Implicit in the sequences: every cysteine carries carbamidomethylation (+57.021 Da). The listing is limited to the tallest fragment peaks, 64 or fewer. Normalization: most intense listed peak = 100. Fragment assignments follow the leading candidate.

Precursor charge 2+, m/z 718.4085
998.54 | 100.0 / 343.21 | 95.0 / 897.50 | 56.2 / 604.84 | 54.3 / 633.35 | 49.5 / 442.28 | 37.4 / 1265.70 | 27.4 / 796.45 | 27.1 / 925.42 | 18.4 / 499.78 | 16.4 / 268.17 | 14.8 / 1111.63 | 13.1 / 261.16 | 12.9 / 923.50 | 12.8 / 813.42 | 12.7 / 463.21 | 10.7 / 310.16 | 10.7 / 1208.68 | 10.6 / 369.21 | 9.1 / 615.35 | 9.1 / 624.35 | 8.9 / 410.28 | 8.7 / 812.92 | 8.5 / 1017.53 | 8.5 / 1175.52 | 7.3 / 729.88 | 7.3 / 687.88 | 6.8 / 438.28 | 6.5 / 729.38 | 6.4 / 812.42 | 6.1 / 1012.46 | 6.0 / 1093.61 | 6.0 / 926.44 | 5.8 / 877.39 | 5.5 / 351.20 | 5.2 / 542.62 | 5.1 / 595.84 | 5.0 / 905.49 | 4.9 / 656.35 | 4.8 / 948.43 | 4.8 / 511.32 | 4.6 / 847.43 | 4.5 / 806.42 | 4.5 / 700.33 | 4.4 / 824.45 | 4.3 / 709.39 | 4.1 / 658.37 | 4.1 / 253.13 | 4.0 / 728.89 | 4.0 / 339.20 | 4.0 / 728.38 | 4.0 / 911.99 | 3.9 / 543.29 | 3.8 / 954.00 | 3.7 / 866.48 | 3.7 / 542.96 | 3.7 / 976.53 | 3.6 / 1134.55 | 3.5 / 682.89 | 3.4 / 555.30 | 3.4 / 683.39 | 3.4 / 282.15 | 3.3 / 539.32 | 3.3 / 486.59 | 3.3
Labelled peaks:
int. GPI	268.17
y3	343.21
int. GPIT	369.21
a5	410.28
b5	438.28
y4	442.28
y7^2+	499.78
b6	539.32
int. TK[Biotin]V	555.30
y9^2+	604.84
y10-H2O^2+	624.35
y10^2+	633.35
int. TTK[Biotin]V	656.35
y11^2+	682.89
y5	796.45
int. PITTK[Biotin]V	866.48
y6	897.50
b8-H2O	976.53
y7	998.54
b9	1093.61
y8	1111.63
y9	1208.68
y10	1265.70
Putative peptide: AVGPITTK[Biotin]VPAR
Assignment confidence: 0.90
PTMs: biotinylation on K8; Theoretical neutral mass: 1434.8017 Da; Precursor mass error: +0.5 ppm; Share of listed intensity explained: 69%; Bond coverage: 9 of 11; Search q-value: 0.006; Residues the ladder does not order: P10-R12

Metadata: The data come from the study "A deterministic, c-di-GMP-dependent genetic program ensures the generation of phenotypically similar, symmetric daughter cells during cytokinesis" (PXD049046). The biological source of the sample is Myxococcus xanthus. Recorded for this sample: material: cells; treatment: biotin 100 µM and cephalexin 35 µg/ml; time: 4 h; medium: 1% CTT liquid medium; extract: streptavidin enrichment of biotinylated proteins, on-bead tryptic digest. The protein sample was treated with trypsin for digestion. The instrument in this experiment was Orbitrap Exploris 480; ions were fragmented by HCD.